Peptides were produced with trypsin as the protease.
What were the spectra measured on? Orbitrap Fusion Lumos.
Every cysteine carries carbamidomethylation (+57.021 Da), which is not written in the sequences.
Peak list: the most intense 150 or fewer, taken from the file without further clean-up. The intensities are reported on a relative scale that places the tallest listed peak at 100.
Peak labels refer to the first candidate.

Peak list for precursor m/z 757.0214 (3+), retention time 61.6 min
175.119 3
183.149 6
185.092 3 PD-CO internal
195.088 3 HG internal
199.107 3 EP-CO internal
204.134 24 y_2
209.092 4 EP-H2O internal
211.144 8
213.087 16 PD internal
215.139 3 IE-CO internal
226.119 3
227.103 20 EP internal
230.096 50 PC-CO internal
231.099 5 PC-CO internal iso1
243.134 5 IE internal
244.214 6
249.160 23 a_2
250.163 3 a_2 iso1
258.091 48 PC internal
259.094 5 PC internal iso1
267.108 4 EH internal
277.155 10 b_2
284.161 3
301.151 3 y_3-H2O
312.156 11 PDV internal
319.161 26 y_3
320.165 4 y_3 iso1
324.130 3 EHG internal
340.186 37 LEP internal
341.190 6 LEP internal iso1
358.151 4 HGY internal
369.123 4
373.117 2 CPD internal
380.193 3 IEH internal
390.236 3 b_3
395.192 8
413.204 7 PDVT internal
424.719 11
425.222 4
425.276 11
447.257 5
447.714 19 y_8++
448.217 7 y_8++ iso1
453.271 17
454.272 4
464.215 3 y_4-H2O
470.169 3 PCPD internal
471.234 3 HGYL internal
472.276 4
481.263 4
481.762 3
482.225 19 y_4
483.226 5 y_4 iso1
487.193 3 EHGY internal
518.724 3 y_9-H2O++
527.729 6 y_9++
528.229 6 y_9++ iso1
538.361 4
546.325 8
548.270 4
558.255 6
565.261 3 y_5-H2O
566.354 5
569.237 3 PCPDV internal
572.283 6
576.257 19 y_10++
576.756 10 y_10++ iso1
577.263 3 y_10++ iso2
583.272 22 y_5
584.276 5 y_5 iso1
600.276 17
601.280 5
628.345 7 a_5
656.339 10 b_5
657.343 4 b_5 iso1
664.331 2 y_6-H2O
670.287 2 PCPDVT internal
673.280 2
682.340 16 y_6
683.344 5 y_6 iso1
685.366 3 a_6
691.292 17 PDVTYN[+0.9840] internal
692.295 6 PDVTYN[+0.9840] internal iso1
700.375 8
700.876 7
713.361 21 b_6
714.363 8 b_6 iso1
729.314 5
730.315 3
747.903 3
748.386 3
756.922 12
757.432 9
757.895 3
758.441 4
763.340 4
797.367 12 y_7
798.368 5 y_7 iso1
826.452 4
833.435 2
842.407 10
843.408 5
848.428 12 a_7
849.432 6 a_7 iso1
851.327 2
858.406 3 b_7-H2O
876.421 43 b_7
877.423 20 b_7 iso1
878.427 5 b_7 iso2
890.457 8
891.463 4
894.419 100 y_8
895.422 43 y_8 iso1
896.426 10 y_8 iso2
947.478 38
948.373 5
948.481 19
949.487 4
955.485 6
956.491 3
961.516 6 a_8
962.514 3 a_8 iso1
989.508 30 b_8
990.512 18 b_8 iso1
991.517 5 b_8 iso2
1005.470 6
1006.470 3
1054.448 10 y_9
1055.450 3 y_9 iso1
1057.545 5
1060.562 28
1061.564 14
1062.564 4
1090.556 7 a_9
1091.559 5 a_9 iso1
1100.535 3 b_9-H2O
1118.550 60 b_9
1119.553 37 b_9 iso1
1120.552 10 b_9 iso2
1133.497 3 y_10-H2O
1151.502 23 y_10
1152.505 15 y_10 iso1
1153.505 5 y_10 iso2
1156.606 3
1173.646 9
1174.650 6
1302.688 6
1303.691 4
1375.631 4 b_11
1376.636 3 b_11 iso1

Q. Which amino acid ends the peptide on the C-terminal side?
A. Lysine, i.e. K.

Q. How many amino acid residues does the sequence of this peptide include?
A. The peptide is 19 residues long.

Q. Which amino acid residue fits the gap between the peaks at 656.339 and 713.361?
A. The peaks are 57.022 apart, matching glycine (G) with residue mass 57.021.

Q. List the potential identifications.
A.
  YLIEHGYLEPCPDVTYN[+0.9840]GK 99%

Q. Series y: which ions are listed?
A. y2, y3, y4, y5, y6, y7, y8, y9 and y10.

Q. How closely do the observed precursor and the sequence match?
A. Computed m/z 757.0209, giving +0.7 ppm error.